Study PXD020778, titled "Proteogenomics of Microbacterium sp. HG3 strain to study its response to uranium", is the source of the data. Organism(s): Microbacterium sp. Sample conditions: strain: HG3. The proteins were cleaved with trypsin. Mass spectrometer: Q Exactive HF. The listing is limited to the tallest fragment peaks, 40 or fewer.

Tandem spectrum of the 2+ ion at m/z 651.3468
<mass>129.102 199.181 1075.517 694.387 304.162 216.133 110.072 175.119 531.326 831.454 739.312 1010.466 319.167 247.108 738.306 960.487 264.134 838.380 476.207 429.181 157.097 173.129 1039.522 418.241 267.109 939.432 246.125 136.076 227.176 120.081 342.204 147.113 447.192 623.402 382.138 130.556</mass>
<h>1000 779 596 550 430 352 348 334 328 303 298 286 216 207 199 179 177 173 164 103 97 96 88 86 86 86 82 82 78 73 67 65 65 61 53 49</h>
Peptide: LIDEHYLVGSR (70%); or LLDEHYLVGSR (30%)
Leucine and isoleucine cannot be told apart here.
Measured neutral mass: 1300.679 Da
Fragment ions under the best match:
y1 +R	175.119
y4 +VGS	418.241
y5 +L	531.326
y6 +Y	694.387
y7 +H	831.454
y8 +E	960.487
y9 +D	1075.517
b2 +LI	227.176
b3 +D	342.204
a2	199.181
internal VG-CO	129.102
internal VG	157.097
internal EH	267.109
internal DEH	382.138
imm(H)	110.072
imm(Y)	136.076